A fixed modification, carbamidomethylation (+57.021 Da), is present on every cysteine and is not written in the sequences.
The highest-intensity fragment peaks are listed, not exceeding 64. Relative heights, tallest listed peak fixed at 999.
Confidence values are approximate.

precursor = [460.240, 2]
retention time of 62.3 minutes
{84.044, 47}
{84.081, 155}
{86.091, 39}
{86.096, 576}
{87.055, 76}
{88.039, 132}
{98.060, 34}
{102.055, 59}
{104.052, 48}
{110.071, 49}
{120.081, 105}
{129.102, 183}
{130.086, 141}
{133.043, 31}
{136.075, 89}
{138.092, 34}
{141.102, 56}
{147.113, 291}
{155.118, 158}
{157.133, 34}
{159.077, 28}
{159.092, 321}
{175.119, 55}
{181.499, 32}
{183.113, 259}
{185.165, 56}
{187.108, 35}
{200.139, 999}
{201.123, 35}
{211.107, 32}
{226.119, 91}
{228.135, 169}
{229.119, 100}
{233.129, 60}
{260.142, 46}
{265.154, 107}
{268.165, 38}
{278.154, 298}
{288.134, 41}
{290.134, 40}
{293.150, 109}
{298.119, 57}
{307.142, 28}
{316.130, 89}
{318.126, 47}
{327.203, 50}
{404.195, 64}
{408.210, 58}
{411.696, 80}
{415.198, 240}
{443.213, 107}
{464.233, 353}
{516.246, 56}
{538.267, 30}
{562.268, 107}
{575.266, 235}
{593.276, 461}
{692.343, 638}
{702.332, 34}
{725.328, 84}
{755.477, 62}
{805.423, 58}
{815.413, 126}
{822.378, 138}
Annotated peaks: y1 +K (147.113), y2 +M (278.154), y3 +W (464.233), y4 +E (593.276), y5 +V (692.343), y6 +L (805.423), b2 +NL (228.135), b3 +V (327.203), y1-18 (129.102), y1-17 (130.086), y2-18 (260.142), y4-18 (575.266), y4-18^2 (288.134), b2-17 (211.107), a1 (87.055), a2 (200.139), int VE-28 (201.123), int VE (229.119), int WM-28 (290.134), int EW-18 (298.119), int EW (316.130), int WM (318.126), int VEW (415.198), imm. E-18 (84.044), imm. K-17 (84.081), imm. L/I (86.096), imm. E (102.055), imm. M (104.052), imm. W (159.092)
Possible identities:
* NLVEWMK [99%]
Elemental formula: C42H66N10O11S | Calculated monoisotopic mass: 918.4633 Da | Cleavages seen: 6 of 6 | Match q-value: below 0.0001 | Observed mass: 918.465 Da | Residues whose order the peaks leave open: none

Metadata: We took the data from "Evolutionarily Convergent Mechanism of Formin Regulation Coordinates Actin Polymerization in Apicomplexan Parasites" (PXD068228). organism=Toxoplasma gondii ME49. Conditions of this sample: strain: ME49; extract: in-gel tryptic digest. The peptides result from digestion with trypsin. Source instrument: Orbitrap Eclipse.